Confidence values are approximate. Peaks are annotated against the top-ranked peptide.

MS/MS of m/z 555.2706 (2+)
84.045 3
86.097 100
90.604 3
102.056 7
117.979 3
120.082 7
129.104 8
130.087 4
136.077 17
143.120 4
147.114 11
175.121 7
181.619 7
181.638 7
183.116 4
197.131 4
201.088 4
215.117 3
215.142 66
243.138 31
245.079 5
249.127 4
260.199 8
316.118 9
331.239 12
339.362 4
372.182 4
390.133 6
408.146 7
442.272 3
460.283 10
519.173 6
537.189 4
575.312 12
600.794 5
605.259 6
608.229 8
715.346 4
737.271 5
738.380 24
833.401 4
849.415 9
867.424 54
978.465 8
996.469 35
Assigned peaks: [(147.114, "y1+ +K"), (260.199, "y2+ +L"), (331.239, "y3+ +A"), (460.283, "y4+ +E"), (575.312, "y5+ +D"), (738.380, "y6+ +Y"), (867.424, "y7+ +E"), (996.469, "y8+ +E"), (243.138, "b2+ +IE"), (372.182, "b3+ +E"), (129.104, "y1-H2O+"), (130.087, "y1-NH3+"), (442.272, "y4-H2O+"), (849.415, "y7-H2O+"), (978.465, "y8-H2O+"), (215.142, "a2+"), (201.088, "internal EA"), (245.079, "internal DE"), (316.118, "internal DEA"), (390.133, "internal EYD-H2O"), (408.146, "internal EYD"), (537.189, "internal EEYD"), (84.045, "imm. E-H2O"), (86.097, "imm. L/I"), (102.056, "imm. E"), (136.077, "imm. Y")]
Best hit: IEEYDEALK
Probability: 99%
PTMs: none
Theoretical neutral mass: 1108.5288 Da
Precursor mass error: -2.0 ppm
Bond coverage: 8 of 8

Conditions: Species of origin: Arabidopsis thaliana. Conditions of this sample: genotype: DCS2 overexpression (YFP tag); treatment: immunoprecipitation bait DCS2 (YFP tag). Proteolytic enzyme: trypsin. Mass spectrometer: Orbitrap Fusion. Fragmentation method: HCD.